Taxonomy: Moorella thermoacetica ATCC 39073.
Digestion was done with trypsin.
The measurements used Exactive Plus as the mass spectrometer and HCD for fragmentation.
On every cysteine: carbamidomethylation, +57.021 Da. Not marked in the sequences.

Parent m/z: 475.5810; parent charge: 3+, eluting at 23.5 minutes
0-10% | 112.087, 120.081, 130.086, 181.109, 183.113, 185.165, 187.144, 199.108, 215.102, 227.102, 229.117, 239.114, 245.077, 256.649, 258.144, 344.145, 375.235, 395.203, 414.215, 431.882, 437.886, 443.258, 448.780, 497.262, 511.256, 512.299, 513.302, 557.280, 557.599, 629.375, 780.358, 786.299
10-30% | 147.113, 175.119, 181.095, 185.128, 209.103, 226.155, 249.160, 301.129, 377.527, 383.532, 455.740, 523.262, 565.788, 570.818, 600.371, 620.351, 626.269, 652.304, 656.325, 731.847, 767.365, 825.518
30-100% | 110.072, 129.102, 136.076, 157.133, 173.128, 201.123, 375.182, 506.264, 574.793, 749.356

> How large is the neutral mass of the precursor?
With 1.00728 as the proton mass, (m/z − 1.00728) × 3 = 1423.721 Da.

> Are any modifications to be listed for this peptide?
No reportable modification.

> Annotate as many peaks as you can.
  110.072 H immonium
  112.087 R-NH3 immonium
  136.076 Y immonium
  175.119 y1+
  249.160 a2+
  383.532 y9+++
  414.215 b3+
  437.886 y10+++
  455.740 y7++
  497.262 y8-H2O++
  506.264 y8++
  565.788 y9-H2O++
  574.793 y9++
  656.325 y10++
  780.358 y6-NH3+

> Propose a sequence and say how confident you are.
IYHTLSSYRER (confidence 99%)